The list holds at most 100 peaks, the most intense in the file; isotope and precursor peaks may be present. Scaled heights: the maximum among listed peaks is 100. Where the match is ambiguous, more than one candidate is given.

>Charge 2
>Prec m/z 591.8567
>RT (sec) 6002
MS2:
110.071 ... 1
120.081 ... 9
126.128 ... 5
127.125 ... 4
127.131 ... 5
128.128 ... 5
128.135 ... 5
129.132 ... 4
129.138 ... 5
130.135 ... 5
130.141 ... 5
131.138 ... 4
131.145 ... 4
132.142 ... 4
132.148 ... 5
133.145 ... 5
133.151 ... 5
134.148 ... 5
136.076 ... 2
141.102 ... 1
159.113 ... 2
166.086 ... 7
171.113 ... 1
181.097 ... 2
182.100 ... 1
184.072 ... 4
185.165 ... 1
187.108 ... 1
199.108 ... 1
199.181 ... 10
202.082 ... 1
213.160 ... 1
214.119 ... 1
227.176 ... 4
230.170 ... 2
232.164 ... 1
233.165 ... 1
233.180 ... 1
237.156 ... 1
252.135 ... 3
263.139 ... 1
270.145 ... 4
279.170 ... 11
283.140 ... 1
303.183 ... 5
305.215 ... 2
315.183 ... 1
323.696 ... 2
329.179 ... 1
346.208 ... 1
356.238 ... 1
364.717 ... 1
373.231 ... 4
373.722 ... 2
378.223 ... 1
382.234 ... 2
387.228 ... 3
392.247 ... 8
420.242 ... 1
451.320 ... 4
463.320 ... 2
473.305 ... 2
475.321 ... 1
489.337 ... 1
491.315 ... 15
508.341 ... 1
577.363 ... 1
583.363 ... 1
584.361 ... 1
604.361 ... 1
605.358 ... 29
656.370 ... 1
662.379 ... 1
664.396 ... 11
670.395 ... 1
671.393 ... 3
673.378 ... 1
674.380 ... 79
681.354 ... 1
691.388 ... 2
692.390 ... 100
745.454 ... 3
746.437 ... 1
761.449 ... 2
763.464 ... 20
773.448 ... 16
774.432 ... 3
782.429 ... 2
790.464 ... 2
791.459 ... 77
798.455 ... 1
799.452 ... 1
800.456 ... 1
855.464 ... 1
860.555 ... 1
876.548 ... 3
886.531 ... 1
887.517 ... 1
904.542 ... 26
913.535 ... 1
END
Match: [TMTpro]-SVNSVLLF
Match confidence: 0.95
Calculated mass: 1181.6981 Da | Precursor mass error: +0.7 ppm | Share of listed intensity explained: 87% | Bonds covered: 7 of 7 | Taxon: Rattus norvegicus | Neutral mass: 1181.699 Da | Termini: one end was not made by the enzyme | Stretches of unproven order: none
Fragment annotation: 166.086 [y(1)] | 279.170 [y(2)] | 392.247 [b(1)] | 491.315 [b(2)] | 605.358 [b(3)] | 692.390 [b(4)] | 791.459 [b(5)] | 904.542 [b(6)] | 473.305 [b(2)-H2O] | 674.380 [b(4)-H2O] | 773.448 [b(5)-H2O] | 774.432 [b(5)-NH3] | 886.531 [b(6)-H2O] | 887.517 [b(6)-NH3] | 463.320 [a(2)] | 577.363 [a(3)] | 664.396 [a(4)] | 763.464 [a(5)] | 876.548 [a(6)] | 159.113 [SV-CO internal] | 184.072 [NS-H2O internal] | 185.165 [VL-CO internal] | 187.108 [SV internal] | 199.181 [LL-CO internal] | 202.082 [NS internal] | 213.160 [VL internal] | 214.119 [VN internal] | 227.176 [LL internal] | 120.081 [imm. F] | 305.215 [tag ion] | 126.128 [reporter ion] | 127.125 [reporter ion] | 127.131 [reporter ion] | 128.128 [reporter ion] | 128.135 [reporter ion] | 129.132 [reporter ion] | 129.138 [reporter ion] | 130.135 [reporter ion] | 130.141 [reporter ion] | 131.138 [reporter ion] | 131.145 [reporter ion] | 132.142 [reporter ion] | 132.148 [reporter ion] | 133.145 [reporter ion] | 133.151 [reporter ion] | 134.148 [reporter ion]

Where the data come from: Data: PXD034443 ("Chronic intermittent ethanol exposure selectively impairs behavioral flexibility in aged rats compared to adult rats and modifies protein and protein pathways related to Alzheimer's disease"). The sample material stems from Rattus norvegicus. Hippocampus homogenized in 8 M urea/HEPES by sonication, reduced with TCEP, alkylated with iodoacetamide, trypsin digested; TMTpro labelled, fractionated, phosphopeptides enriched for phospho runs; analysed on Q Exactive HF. Sample conditions: material: hippocampus; time: young adult (8 weeks old at start); tmt mix: ethanol gavage and water gavage rats; fraction: 11. Protein digestion was performed with trypsin. The data come from Q Exactive HF.